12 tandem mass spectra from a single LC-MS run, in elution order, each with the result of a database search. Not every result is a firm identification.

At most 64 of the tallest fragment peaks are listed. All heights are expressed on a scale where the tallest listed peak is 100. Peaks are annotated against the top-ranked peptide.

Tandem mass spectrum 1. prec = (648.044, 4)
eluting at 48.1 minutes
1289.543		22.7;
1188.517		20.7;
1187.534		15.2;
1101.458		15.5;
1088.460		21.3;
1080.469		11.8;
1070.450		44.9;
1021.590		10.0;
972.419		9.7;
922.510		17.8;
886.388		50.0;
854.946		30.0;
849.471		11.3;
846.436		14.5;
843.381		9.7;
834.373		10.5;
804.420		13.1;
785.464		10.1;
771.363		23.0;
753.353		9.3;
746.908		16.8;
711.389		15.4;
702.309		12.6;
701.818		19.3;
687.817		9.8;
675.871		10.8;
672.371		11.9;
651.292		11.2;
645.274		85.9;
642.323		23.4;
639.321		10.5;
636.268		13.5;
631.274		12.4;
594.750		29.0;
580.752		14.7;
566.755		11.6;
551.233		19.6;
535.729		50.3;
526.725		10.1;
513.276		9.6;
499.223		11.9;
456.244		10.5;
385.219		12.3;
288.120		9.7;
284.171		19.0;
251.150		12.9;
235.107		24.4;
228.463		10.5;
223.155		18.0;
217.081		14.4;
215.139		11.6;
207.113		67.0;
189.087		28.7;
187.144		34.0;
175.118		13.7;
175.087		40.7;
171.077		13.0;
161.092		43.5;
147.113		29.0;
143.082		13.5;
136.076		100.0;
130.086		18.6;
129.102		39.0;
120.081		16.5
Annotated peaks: 147.113 (y1 +K) | 161.092 (y3 2+ +SS) | 651.292 (y11 2+) | 834.373 (y21 3+) | 129.102 (y1-H2O) | 130.086 (y1-NH3) | 120.081 (imm F) | 136.076 (imm Y)
Rank 1: SLLSHEFQDETDTEEETLYSSK selected as M+1, probability 35%

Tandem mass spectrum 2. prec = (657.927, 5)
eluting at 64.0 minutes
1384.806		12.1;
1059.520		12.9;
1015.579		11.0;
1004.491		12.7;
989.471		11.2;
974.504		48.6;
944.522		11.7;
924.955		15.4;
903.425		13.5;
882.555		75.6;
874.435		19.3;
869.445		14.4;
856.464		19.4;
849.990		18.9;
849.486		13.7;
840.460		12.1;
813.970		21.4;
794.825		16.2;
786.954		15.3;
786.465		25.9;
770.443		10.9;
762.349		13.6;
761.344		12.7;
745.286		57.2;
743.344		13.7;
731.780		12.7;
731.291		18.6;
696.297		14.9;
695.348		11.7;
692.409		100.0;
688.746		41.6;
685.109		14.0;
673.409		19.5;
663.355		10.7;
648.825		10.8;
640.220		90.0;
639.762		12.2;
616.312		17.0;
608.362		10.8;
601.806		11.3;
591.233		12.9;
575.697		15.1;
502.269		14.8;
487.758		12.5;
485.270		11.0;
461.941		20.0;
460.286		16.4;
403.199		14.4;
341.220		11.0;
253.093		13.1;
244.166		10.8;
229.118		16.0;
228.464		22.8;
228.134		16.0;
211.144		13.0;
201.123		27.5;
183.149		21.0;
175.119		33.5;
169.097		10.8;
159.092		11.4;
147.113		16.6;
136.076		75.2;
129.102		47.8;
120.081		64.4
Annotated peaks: 175.119 (y1 +R) | 882.555 (y8) | 608.362 (y11 2+ +SFV) | 692.409 (y13 2+ +PA) | 461.941 (y13 3+) | 770.443 (y15 2+ +GV) | 813.970 (y16 2+ +S) | 849.486 (y17 2+ +A) | 253.093 (b2 +HD) | 575.697 (b11 2+) | 640.220 (b12 2+ +E) | 688.746 (b13 2+ +P) | 745.286 (b14 2+ +L) | 794.825 (b15 2+ +V) | 591.233 (b12-H3PO4 2+) | 639.762 (b13-H3PO4 2+) | 696.297 (b14-H3PO4 2+) | 169.097 (internal PA) | 183.149 (internal PL-CO) | 201.123 (internal SL) | 211.144 (internal PL) | 403.199 (internal PASF) | 120.081 (imm F) | 849.990 (y17 2+ M+1)
Rank 1: HDS[Phospho]SGSGHSAFEPLVASGVPASFVPKPGSLKR, probability 30%; else HDSSGSGHS[Phospho]AFEPLVASGVPASFVPKPGSLKR, probability 20%; else HDSS[Phospho]GSGHSAFEPLVASGVPASFVPKPGSLKR, probability 20%; else HDSSGS[Phospho]GHSAFEPLVASGVPASFVPKPGSLKR, probability 20%

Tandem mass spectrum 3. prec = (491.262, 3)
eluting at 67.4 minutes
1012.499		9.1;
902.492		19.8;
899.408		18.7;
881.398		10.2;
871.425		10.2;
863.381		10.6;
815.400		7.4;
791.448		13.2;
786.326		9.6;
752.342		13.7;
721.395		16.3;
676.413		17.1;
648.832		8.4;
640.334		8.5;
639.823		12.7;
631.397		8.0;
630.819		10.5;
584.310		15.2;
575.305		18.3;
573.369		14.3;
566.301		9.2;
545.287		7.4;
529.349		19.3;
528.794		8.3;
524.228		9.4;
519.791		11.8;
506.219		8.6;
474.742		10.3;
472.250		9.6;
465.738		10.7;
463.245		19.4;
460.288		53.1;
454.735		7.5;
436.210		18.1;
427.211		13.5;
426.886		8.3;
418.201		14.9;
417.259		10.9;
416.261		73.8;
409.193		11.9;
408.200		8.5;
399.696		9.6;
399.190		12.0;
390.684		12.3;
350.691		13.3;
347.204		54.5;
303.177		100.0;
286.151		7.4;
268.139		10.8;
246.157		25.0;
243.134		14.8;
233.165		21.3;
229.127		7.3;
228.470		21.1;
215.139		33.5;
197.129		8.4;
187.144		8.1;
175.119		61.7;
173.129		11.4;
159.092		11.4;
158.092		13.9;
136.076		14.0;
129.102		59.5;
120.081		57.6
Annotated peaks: 175.119 (y1 +R) | 246.157 (y2 +A) | 347.204 (y3 +T) | 460.288 (y4 +L) | 573.369 (y5 +L) | 243.134 (b2 +IE) | 752.342 (b6) | 899.408 (b7 +F) | 1012.499 (b8 +L) | 158.092 (y1-NH3) | 229.127 (y2-NH3) | 881.398 (b7-H2O) | 640.334 (b11-H2O 2+) | 215.139 (a2) | 120.081 (imm F)
Rank 1: IEEIKDFLLTAR, carrying an aluminium ion in place of three protons (+23.958 Da) at an undetermined site, probability 90%

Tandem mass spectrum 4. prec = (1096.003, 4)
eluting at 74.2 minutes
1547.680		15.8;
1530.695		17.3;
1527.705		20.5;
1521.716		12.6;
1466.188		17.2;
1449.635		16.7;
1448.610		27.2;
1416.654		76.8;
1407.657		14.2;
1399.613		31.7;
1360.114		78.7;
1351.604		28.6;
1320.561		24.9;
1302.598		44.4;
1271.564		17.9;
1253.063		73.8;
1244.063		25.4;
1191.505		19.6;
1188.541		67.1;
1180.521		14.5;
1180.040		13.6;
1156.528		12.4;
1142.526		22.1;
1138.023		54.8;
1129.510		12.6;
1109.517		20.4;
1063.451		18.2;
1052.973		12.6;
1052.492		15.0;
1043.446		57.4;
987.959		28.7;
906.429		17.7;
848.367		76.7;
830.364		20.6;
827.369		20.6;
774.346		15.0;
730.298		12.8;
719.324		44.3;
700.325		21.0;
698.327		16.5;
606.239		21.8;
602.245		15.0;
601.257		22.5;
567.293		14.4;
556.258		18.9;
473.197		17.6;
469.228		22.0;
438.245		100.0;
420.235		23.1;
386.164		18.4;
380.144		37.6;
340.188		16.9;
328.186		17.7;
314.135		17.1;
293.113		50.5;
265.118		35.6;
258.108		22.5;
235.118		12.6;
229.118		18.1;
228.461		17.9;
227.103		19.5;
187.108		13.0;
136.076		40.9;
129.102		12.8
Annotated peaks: 438.245 (y4) | 567.293 (y5 +E) | 698.327 (y6 +M) | 827.369 (y7 +E) | 1043.446 (y9 +SE) | 1142.526 (y10 +V) | 1271.564 (y11 +E) | 1399.613 (y12 +Q) | 1527.705 (y13 +K) | 906.429 (y16 2+ +GNL) | 987.959 (y17 2+ +Y) | 1052.492 (y18 2+ +E) | 1109.517 (y19 2+ +N) | 1138.023 (y20 2+ +G) | 1188.541 (y21 2+ +T) | 1253.063 (y22 2+ +E) | 1302.598 (y23 2+ +V) | 1360.114 (y24 2+ +D) | 1416.654 (y25 2+ +L) | 1466.188 (y26 2+ +V) | 293.113 (b2 +YE) | 380.144 (b3 +S) | 606.239 (b5 +PE) | 719.324 (b6 +L) | 848.367 (b7 +E) | 1063.451 (b9 +SQ) | 1191.505 (b10 +Q) | 1320.561 (b11 +E) | 1448.610 (b12 +Q) | 1547.680 (b13 +V) | 129.102 (y1-H2O) | 187.108 (y2-NH3) | 420.235 (y4-H2O) | 1129.510 (y20-NH3 2+) | 1180.040 (y21-NH3 2+) | 1244.063 (y22-H2O 2+) | 1351.604 (y24-NH3 2+) | 1407.657 (y25-H2O 2+) | 1521.716 (y27-NH3 2+) | 830.364 (b7-H2O) | 265.118 (a2) | 227.103 (internal PE) | 229.118 (internal LD) | 235.118 (internal PH) | 258.108 (internal QE) | 314.135 (internal ESP) | 328.186 (internal VLD) | 340.188 (internal PEL) | 386.164 (internal QQE) | 469.228 (internal PELE) | 473.197 (internal ESQQ) | 556.258 (internal PELES) | 136.076 (imm Y)
Rank 1: YESPELESQQEQVLDVETGNEYGNLKQEVSEEMEPHGK selected as M+2, probability 99%

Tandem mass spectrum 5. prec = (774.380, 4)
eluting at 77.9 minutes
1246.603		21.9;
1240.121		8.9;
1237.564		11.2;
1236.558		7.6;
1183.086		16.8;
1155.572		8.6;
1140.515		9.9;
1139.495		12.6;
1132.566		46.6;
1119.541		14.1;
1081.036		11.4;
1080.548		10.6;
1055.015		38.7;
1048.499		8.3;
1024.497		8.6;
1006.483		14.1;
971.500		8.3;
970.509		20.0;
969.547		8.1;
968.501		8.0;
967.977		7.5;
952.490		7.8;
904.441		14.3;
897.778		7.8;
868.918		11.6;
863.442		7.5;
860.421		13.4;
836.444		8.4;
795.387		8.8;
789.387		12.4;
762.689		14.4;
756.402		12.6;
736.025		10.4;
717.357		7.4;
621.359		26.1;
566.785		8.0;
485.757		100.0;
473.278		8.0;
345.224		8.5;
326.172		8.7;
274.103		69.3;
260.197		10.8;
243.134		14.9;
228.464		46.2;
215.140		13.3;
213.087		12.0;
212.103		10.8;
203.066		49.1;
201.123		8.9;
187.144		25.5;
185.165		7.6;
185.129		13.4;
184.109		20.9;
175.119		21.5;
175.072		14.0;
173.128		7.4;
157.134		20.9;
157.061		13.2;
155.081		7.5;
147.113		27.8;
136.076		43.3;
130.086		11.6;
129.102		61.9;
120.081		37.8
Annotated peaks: 147.113 (y1 +K) | 260.197 (y2 +L) | 621.359 (y5 +PYT) | 1132.566 (y10) | 566.785 (y10 2+) | 1246.603 (y11 +N) | 1024.497 (y17 2+) | 1081.036 (y18 2+ +L) | 1183.086 (y20 2+ +GF) | 860.421 (y22 3+ +TL) | 203.066 (b2 +SD) | 274.103 (b3 +A) | 795.387 (b14 2+) | 1237.564 (b22 2+) | 129.102 (y1-H2O) | 130.086 (y1-NH3) | 175.072 (a2) | 120.081 (imm F) | 136.076 (imm Y)
Rank 1: SDALETLGFLNHYQMKNPN[Ammonia-loss]GPYPYTLK, probability 35%

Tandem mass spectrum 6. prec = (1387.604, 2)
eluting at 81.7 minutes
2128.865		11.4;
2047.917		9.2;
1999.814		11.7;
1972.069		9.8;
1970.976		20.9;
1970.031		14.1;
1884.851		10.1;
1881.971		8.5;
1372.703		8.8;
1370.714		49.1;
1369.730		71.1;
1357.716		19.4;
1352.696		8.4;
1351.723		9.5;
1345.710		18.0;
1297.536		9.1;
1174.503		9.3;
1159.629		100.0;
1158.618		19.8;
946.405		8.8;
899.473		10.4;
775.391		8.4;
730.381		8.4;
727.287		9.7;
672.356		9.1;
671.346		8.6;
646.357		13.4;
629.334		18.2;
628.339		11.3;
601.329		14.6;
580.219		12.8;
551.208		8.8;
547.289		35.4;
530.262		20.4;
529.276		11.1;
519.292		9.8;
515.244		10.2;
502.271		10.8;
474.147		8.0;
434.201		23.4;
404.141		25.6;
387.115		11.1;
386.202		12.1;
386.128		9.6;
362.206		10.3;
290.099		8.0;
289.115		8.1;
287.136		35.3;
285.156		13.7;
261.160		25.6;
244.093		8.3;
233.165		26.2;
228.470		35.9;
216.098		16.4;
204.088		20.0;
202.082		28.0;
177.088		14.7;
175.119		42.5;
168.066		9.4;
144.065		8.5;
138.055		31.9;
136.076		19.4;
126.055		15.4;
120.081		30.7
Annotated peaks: 177.088 (y2 +SA) | 580.219 (y6) | 727.287 (y7 +F) | 261.160 (b2 +LF) | 362.206 (b3 +T) | 547.289 (b5 +NA) | 646.357 (b6 +V) | 775.391 (b7 +E) | 529.276 (b5-H2O) | 530.262 (b5-NH3) | 628.339 (b6-H2O) | 629.334 (b6-NH3) | 233.165 (a2) | 519.292 (a5) | 285.156 (internal NAV) | 287.136 (internal TNA) | 289.115 (internal SNS) | 290.099 (internal SDS) | 386.202 (internal TNAV) | 404.141 (internal SNSD) | 434.201 (internal FTNA) | 120.081 (imm F) | 136.076 (imm Y)
Rank 1: LFTNAVESLDEEEKDYYFSNSDSA selected as M+1, probability 90%

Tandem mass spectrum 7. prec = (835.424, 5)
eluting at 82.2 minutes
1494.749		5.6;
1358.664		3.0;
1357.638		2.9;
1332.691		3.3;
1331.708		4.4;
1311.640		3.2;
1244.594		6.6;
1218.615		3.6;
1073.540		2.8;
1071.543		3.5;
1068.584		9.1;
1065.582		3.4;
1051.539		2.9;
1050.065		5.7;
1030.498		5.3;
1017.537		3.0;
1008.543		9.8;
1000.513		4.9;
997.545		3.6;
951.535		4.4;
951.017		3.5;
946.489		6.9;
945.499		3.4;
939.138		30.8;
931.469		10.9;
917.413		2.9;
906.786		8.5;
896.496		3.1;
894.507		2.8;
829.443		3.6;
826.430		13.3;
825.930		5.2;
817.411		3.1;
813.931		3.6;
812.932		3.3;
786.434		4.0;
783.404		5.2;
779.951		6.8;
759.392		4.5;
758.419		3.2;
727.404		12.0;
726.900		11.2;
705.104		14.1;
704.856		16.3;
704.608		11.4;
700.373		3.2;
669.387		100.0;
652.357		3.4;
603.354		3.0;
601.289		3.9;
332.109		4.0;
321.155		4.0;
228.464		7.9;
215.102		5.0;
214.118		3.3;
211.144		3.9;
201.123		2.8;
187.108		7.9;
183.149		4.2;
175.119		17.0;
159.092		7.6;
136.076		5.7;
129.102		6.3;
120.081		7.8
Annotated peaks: 175.119 (y1 +R) | 652.357 (y4 +WYK) | 783.404 (y5 +M) | 946.489 (y15 2+) | 906.786 (y23 3+) | 939.138 (y24 3+ +P) | 215.102 (b2 +DV) | 603.354 (b5 +IKF) | 829.443 (b7 +PE) | 1244.594 (b10 +WND) | 1051.539 (y17-NH3 2+) | 187.108 (a2) | 120.081 (imm F) | 136.076 (imm Y) | 159.092 (imm W)
Rank 1: DVIKFPEWNDLPPGTSQENIPVRPVVMNSEMWYKR selected as M+1, probability 75%; else DVIKFPEWNDLPPGTSQEN[Deamidated]IPVRPVVMNSEMWYKR, probability 10%

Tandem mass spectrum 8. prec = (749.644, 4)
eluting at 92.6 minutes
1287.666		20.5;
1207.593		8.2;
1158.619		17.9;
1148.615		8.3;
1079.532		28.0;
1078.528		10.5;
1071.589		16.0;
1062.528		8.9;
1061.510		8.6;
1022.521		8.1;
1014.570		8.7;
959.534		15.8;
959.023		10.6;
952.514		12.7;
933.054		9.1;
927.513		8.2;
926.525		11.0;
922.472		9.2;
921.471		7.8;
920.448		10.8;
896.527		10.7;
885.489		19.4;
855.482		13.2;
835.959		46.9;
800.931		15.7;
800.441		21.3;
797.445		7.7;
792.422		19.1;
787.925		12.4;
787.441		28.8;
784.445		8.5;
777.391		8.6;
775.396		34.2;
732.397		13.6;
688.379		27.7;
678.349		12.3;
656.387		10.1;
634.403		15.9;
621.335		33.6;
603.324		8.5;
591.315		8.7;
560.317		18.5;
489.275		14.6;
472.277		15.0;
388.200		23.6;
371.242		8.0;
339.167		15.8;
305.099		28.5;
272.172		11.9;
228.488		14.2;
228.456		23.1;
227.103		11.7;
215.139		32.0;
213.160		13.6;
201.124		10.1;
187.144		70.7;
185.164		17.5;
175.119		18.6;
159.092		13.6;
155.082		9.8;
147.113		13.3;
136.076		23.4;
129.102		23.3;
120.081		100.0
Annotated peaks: 147.113 (y1 +K) | 591.315 (y6) | 678.349 (y7 +S) | 775.396 (y8 +P) | 388.200 (y8 2+) | 800.441 (y15 2+) | 835.959 (y16 2+ +A) | 885.489 (y17 2+ +V) | 959.023 (y18 2+ +F) | 129.102 (y1-H2O) | 201.124 (y2-NH3) | 621.335 (y12-NH3 2+) | 120.081 (imm F)
Rank 1: ASPETTLSSGFFVAVIERVEVPSSASQAK selected as M+1, probability 90%

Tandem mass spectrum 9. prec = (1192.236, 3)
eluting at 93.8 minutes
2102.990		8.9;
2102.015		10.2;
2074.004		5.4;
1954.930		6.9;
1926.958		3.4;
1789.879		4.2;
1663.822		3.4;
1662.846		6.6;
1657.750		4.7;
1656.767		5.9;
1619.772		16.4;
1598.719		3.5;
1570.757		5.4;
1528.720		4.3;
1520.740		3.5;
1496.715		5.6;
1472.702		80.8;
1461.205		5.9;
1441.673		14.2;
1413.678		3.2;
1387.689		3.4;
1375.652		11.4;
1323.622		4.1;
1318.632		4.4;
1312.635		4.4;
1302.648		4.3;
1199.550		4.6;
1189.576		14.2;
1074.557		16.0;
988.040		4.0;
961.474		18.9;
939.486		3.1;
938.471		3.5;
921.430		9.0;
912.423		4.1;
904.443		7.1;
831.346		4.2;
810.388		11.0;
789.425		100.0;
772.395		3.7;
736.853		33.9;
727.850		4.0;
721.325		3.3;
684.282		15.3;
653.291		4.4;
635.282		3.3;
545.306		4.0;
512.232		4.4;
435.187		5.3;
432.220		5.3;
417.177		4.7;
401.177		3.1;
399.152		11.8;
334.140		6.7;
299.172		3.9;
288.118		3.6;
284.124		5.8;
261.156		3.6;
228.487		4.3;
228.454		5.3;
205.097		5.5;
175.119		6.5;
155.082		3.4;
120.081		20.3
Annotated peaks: 175.119 (y1 +R) | 432.220 (y3 +QE) | 545.306 (y4 +L) | 789.425 (y6 +PF) | 904.443 (y7 +D) | 961.474 (y8 +G) | 1074.557 (y9 +L) | 1189.576 (y10 +D) | 1318.632 (y11 +E) | 1375.652 (y12 +G) | 1472.702 (y13 +P) | 736.853 (y13 2+) | 1619.772 (y14 +F) | 810.388 (y14 2+) | 1789.879 (y16 +GL) | 1461.205 (y25 2+) | 1496.715 (y26 2+ +A) | 205.097 (b2 +FG) | 334.140 (b3 +E) | 435.187 (b4 +T) | 653.291 (b6 +FA) | 1199.550 (b10) | 1312.635 (b11 +L) | 1441.673 (b12 +E) | 1528.720 (b13 +S) | 1656.767 (b14 +Q) | 921.430 (b16 2+ +QG) | 1954.930 (b17 +L) | 2102.015 (b18 +F) | 772.395 (y6-NH3) | 727.850 (y13-H2O 2+) | 417.177 (b4-H2O) | 635.282 (b6-H2O) | 912.423 (b16-H2O 2+) | 1413.678 (a12) | 2074.004 (a18) | 155.082 (internal PG) | 284.124 (internal PGE) | 288.118 (internal GET) | 299.172 (internal QGL) | 399.152 (internal PGED) | 401.177 (internal SQQG) | 512.232 (internal PGEDL) | 120.081 (imm F)
Rank 1: FGETFAFENRLESQQGLFPGEDLGDPFLQER selected as M+1, probability 99%

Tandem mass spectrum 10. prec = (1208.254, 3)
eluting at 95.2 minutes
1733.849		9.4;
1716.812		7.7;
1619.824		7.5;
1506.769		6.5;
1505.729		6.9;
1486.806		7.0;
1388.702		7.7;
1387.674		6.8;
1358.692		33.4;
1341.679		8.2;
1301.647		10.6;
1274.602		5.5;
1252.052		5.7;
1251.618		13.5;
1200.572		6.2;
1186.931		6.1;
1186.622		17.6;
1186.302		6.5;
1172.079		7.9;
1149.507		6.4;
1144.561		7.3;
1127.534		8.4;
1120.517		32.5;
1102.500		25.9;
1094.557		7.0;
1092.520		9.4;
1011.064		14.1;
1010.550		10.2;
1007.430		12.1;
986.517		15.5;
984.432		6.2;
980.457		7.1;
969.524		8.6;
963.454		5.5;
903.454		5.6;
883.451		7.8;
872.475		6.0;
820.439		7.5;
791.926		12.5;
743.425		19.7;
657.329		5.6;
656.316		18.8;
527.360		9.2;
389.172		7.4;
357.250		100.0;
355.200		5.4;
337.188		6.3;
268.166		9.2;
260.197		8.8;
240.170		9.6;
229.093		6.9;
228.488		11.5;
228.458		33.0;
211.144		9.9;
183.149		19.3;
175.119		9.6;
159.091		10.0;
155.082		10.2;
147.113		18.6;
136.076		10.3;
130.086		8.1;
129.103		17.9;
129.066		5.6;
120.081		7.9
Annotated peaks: 147.113 (y1 +K) | 260.197 (y2 +L) | 357.250 (y3 +P) | 527.360 (y5 +GI) | 743.425 (y7 +SE) | 872.475 (y8 +E) | 986.517 (y9 +N) | 1186.622 (y11 +SI) | 1301.647 (y12 +D) | 1358.692 (y13 +G) | 1505.729 (y14 +F) | 1733.849 (y16 +NN) | 1251.618 (y24 2+) | 1007.430 (b11) | 1120.517 (b12 +L) | 1274.602 (b14 +PG) | 1387.674 (b15 +L) | 129.103 (y1-H2O) | 130.086 (y1-NH3) | 1341.679 (y13-NH3) | 1716.812 (y16-NH3) | 355.200 (b4-H2O) | 1102.500 (b12-H2O) | 1092.520 (a12) | 129.066 (internal AG) | 155.082 (internal PG) | 183.149 (internal LP-CO) | 211.144 (internal LP) | 229.093 (internal NN) | 268.166 (internal GLP) | 120.081 (imm F)
Rank 1: LGTTAGQMCSGLPGLSSVDINNFGDSINESEGIPLK selected as M+1, probability 90%

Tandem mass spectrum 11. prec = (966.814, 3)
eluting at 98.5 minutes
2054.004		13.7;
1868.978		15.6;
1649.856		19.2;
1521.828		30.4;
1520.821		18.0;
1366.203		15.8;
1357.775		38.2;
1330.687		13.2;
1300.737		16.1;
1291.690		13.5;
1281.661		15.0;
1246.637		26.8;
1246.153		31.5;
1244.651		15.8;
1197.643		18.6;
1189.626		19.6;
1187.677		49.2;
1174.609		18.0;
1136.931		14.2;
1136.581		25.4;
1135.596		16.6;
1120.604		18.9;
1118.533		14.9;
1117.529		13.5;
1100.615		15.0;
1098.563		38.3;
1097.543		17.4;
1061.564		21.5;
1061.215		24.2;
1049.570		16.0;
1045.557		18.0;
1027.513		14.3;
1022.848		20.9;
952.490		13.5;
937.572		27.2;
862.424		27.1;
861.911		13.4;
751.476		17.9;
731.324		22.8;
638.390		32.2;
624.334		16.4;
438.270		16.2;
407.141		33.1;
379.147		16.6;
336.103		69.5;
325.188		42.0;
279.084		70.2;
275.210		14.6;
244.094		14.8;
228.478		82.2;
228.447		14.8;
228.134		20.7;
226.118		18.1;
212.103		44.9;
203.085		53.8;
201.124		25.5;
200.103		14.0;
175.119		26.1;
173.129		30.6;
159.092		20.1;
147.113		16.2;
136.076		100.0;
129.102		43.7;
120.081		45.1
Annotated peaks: 147.113 (y1 +K) | 275.210 (y2 +K) | 638.390 (y5 +SYL) | 751.476 (y6 +I) | 937.572 (y8 +SV) | 1100.615 (y9 +Y) | 1187.677 (y10 +S) | 1300.737 (y11 +L) | 1357.775 (y12 +G) | 1520.821 (y13 +Y) | 1649.856 (y14 +E) | 2054.004 (y18) | 1027.513 (y18 2+) | 1246.153 (y22 2+) | 1281.661 (y23 2+ +A) | 279.084 (b2 +MM[Oxidation]) | 336.103 (b3 +G) | 407.141 (b4 +A) | 731.324 (b7 +PNL) | 129.102 (y1-H2O) | 379.147 (a4) | 226.118 (internal GAP) | 325.188 (internal PNL) | 438.270 (internal PNLI) | 624.334 (internal PNLIAD) | 136.076 (imm Y) | 1521.828 (y13 M+1)
Rank 1: MM[Oxidation]GAPNLIADSMEYGLSYSVISYLKK selected as M+1, probability 50%; else M[Oxidation]MGAPNLIADSMEYGLSYSVISYLKK selected as M+1, probability 45%

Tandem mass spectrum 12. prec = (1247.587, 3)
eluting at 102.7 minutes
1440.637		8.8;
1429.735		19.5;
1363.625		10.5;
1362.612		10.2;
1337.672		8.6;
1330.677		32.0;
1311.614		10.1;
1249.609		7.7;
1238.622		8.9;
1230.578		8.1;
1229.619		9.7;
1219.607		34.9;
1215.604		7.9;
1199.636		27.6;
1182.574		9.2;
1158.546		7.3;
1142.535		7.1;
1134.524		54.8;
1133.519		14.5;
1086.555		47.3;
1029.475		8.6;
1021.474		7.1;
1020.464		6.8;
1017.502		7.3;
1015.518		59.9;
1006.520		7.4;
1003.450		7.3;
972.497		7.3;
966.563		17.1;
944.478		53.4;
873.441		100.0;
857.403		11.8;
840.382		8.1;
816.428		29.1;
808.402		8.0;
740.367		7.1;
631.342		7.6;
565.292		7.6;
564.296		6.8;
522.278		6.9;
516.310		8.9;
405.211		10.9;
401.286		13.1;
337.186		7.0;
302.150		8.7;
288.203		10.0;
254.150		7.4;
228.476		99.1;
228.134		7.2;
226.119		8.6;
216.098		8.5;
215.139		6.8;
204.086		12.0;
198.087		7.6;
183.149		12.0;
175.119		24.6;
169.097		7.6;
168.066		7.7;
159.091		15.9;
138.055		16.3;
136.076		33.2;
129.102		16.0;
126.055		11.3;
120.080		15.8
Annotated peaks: 175.119 (y1 +R) | 288.203 (y2 +L) | 401.286 (y3 +L) | 516.310 (y4 +D) | 631.342 (y5 +D) | 816.428 (y7 +GQ) | 873.441 (y8 +G) | 944.478 (y9 +A) | 1015.518 (y10 +A) | 1086.555 (y11 +A) | 1199.636 (y12 +L) | 1330.677 (y13 +M) | 1429.735 (y14 +V) | 857.403 (b8) | 1020.464 (b9 +Y) | 1362.612 (b12 +NLD) | 840.382 (b8-NH3) | 215.139 (internal TL) | 228.134 (internal LN) | 136.076 (imm Y) | 1021.474 (b9 M+1) | 1363.625 (b12 M+1)
Rank 1: VALNSNEEYNLDQEDSSGMTLVMLAAAGGQDDLLR selected as M+1, probability 98%

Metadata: The sample is from Homo sapiens. Nuclear extracts (5 mg) immunoprecipitated with mNeonGreen-Trap magnetic agarose beads, on-bead trypsin/LysC digestion, C18 StageTip desalting; label-free nanoLC-MS/MS on Orbitrap Exploris 480. Conditions of this sample: strain: HEK-293T; material: nuclear extract; extract: mNeonGreen-Trap immunoprecipitation. Proteins were digested with trypsin. Precursors were fragmented using HCD; instrument: Orbitrap Exploris 480.